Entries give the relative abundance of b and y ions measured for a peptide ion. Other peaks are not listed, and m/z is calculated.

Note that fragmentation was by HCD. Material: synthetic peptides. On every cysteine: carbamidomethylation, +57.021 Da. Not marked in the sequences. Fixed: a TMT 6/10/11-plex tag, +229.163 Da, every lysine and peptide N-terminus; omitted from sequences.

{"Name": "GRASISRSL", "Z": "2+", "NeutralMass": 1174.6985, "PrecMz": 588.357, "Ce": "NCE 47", "msms": [[132.102, 0.571, "y1"], [219.134, 0.786, "y2"], [287.192, 0.643, "b1"], [301.185, 0.393, "b4++"], [375.235, 0.250, "y3"], [443.293, 0.357, "b2"], [462.267, 0.464, "y4"], [479.293, 1.000, "b7++"], [522.809, 0.857, "b8++"], [575.351, 0.250, "y5"], [601.362, 0.250, "b4"], [662.383, 0.464, "y6"], [714.446, 0.179, "b5"], [733.420, 0.643, "y7"], [801.478, 0.786, "b6"]]}

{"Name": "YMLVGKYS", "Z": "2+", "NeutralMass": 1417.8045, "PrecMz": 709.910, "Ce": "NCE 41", "msms": [[106.050, 0.020, "y1"], [393.234, 0.910, "b1"], [524.274, 1.000, "b2"], [575.857, 0.070, "b6++"], [626.371, 0.110, "y3"], [637.358, 0.800, "b3"], [683.393, 0.420, "y4"], [736.427, 0.270, "b4"], [793.448, 0.140, "b5"], [895.545, 0.100, "y6"], [1026.586, 0.110, "y7"]]}

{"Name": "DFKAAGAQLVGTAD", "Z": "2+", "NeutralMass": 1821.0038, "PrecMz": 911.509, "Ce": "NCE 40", "msms": [[134.045, 0.020, "y1"], [205.082, 0.060, "y2"], [345.197, 0.100, "b1"], [492.266, 0.020, "b2"], [560.332, 0.380, "b7++"], [624.361, 1.000, "b8++"], [680.903, 0.180, "b9++"], [730.437, 0.040, "b10++"], [758.948, 0.020, "b11++"], [849.523, 0.050, "b3"], [920.561, 0.030, "b4"], [991.598, 0.030, "b5"], [1048.619, 0.050, "b6"], [1119.656, 0.050, "b7"], [1247.715, 0.050, "b8"]]}

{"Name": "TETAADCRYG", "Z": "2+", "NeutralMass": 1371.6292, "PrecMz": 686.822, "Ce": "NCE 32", "msms": [[239.103, 0.040, "y2"], [331.218, 0.070, "b1"], [395.204, 0.010, "y3"], [460.260, 0.100, "b2"], [555.234, 1.000, "y4"], [561.308, 0.060, "b3"], [567.774, 0.160, "b8++"], [632.345, 0.100, "b4"], [649.306, 0.030, "b9++"], [670.261, 0.020, "y5"], [703.382, 0.130, "b5"], [741.298, 0.030, "y6"], [812.336, 0.030, "y7"], [818.409, 0.960, "b6"], [913.383, 0.090, "y8"], [978.440, 0.030, "b7"], [1042.426, 0.060, "y9"]]}

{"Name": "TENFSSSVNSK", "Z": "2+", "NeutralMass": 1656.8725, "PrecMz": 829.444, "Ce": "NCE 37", "msms": [[331.218, 0.650, "b1"], [376.276, 0.660, "y1"], [460.260, 0.860, "b2"], [463.308, 0.770, "y2"], [574.303, 0.840, "b3"], [577.351, 1.000, "y3"], [676.419, 0.340, "y4"], [721.372, 0.550, "b4"], [763.451, 0.410, "y5"], [808.404, 0.490, "b5"], [850.483, 0.460, "y6"], [895.436, 0.330, "b6"], [937.515, 0.700, "y7"], [982.468, 0.480, "b7"], [1081.536, 0.330, "b8"], [1084.584, 0.280, "y8"], [1195.579, 0.310, "b9"], [1198.627, 0.330, "y9"], [1282.611, 0.140, "b10"], [1327.669, 0.230, "y10"]]}

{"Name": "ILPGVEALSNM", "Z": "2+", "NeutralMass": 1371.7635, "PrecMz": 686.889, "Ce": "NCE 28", "msms": [[150.058, 0.053, "y1"], [264.101, 0.320, "y2"], [343.254, 0.053, "b1"], [351.133, 0.267, "y3"], [456.338, 0.413, "b2"], [464.217, 0.040, "y4"], [610.413, 0.133, "b4"], [709.481, 0.373, "b5"], [838.524, 0.573, "b6"], [909.561, 1.000, "b7"], [917.440, 0.040, "y9"], [1022.645, 0.400, "b8"], [1109.677, 0.280, "b9"]]}

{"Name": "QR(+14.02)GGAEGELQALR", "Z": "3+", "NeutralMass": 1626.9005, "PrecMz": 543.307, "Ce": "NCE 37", "msms": [[175.119, 0.690, "y1"], [264.676, 0.090, "b2++"], [288.203, 0.060, "y2"], [293.187, 0.020, "b3++"], [300.695, 0.030, "y5++"], [321.698, 0.020, "b4++"], [357.216, 0.040, "b5++"], [358.229, 0.080, "b1"], [359.240, 0.180, "y3"], [421.738, 0.240, "b6++"], [450.248, 0.080, "b7++"], [487.299, 0.250, "y4"], [514.770, 1.000, "b8++"], [571.312, 0.490, "b9++"], [600.383, 0.340, "y5"], [635.341, 0.920, "b10++"], [635.847, 0.500, "y12++"], [670.860, 0.480, "b11++"], [729.425, 0.120, "y6"], [786.447, 0.320, "y7"], [842.468, 0.030, "b6"], [899.490, 0.030, "b7"], [915.489, 0.090, "y8"], [986.527, 0.030, "y9"], [1028.532, 0.070, "b8"], [1043.548, 0.020, "y10"], [1100.569, 0.060, "y11"], [1141.616, 0.050, "b9"]]}

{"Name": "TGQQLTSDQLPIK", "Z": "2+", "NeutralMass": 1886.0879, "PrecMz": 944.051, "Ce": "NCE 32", "msms": [[331.218, 0.100, "b1"], [376.276, 0.460, "y1"], [388.239, 0.050, "b2"], [489.360, 0.030, "y2"], [516.298, 0.150, "b3"], [586.413, 1.000, "y3"], [644.357, 0.220, "b4"], [699.497, 0.120, "y4"], [757.441, 0.200, "b5"], [827.555, 0.200, "y5"], [858.488, 0.130, "b6"], [942.582, 0.050, "y6"], [945.520, 0.050, "b7"], [1029.614, 0.090, "y7"], [1060.547, 0.360, "b8"], [1130.662, 0.110, "y8"], [1188.606, 0.280, "b9"], [1243.746, 0.060, "y9"], [1301.690, 0.310, "b10"], [1371.804, 0.030, "y10"], [1398.743, 0.020, "b11"], [1511.827, 0.060, "b12"], [1556.885, 0.030, "y12"]]}

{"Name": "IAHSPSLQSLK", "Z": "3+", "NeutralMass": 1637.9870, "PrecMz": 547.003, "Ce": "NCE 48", "msms": [[276.179, 0.320, "b3++"], [319.695, 0.260, "b4++"], [343.254, 0.490, "b1"], [368.221, 0.090, "b5++"], [376.276, 0.510, "y1"], [411.737, 0.050, "b6++"], [414.291, 1.000, "b2"], [489.360, 0.190, "y2"], [551.350, 0.300, "b3"], [576.392, 0.280, "y3"], [638.382, 0.190, "b4"], [704.450, 0.100, "y4"], [817.534, 0.030, "y5"], [822.467, 0.010, "b6"], [904.567, 0.020, "y6"]]}